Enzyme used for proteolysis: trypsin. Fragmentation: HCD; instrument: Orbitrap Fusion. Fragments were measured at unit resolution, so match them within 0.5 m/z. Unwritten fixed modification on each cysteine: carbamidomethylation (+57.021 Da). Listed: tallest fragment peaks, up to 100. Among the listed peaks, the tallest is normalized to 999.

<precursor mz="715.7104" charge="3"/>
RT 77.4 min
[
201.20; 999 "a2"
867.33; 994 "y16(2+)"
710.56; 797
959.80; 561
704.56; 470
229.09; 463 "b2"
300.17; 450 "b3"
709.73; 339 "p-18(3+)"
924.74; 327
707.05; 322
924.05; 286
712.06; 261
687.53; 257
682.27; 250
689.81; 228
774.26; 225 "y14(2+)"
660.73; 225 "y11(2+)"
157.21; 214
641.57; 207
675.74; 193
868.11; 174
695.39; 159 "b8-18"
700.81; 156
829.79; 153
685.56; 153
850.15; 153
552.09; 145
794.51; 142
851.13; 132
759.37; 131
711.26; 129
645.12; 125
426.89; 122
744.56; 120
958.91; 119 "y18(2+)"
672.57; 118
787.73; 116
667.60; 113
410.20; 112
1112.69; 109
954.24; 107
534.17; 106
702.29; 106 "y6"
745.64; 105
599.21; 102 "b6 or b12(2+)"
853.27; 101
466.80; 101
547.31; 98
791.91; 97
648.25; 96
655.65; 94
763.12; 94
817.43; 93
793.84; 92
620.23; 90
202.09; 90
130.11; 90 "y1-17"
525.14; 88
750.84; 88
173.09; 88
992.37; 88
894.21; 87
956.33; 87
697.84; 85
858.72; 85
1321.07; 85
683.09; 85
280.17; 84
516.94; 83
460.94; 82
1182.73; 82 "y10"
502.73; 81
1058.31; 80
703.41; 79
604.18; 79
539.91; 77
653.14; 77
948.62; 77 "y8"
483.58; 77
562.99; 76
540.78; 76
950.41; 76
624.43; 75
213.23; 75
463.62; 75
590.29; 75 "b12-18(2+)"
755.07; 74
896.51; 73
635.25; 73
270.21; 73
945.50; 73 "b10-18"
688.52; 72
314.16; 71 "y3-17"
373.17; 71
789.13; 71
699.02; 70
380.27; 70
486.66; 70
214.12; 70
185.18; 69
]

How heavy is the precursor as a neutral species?
2144.109 Da. Working: subtract the proton mass 1.00728 from the m/z, then multiply by 3.

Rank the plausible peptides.
DIAIGEGGLHAYFVHSFALK (confidence 99%)

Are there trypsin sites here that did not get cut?
None present.

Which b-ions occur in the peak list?
b2 and b3.

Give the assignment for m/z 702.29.
The ion observed at m/z 702.29 is y6. It represents the last 6 residues (HSFALK), charge 1+.

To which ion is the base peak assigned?
mz=201.20; ion=a2; description=the first 2 residues (DI), charge 1+, minus CO